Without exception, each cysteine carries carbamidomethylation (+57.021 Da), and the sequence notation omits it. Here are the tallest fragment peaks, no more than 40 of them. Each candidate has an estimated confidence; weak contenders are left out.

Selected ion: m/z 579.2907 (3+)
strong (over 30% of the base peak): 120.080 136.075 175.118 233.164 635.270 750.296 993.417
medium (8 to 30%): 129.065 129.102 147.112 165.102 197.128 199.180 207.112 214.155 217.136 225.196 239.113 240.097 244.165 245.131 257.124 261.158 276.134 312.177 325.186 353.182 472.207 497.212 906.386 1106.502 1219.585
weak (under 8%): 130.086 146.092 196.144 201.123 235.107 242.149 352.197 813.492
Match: LFQQILSGVDYCHR - high, 99%
PTMs: only the fixed ones
Molecular formula: C77H118N22O22S
Mass error: -0.5 ppm
Cleavages seen: 10 of 13
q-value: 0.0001
From protein: 5'-AMP-activated protein kinase catalytic subunit alpha-1 (PRKAA1, Q13131)
Protein positions: 130-143
Species: Homo sapiens
Residues the ladder does not order: L1-F2, G8-V9
Ion assignments:
- Imm-F, 120.080
- Imm-Y, 136.075
- y1+, 175.118
- internal LS, 201.123
- internal QI-CO, 214.155
- a2+, 233.164
- internal QI, 242.149
- internal QQ, 257.124
- b2+, 261.158
- internal FQ, 276.134
- y2+, 312.177
- y3+, 472.207
- y8++, 497.212
- y4+, 635.270
- y5+, 750.296
- y7+, 906.386
- y8+, 993.417
- y9+, 1106.502
- y10+, 1219.585

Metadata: In terms of species, the sample is from Homo sapiens. Sample conditions: strain: OCI-AML5; material: cells. Cleavage enzyme: trypsin. Mass spectrometer Q Exactive HF, fragmentation HCD.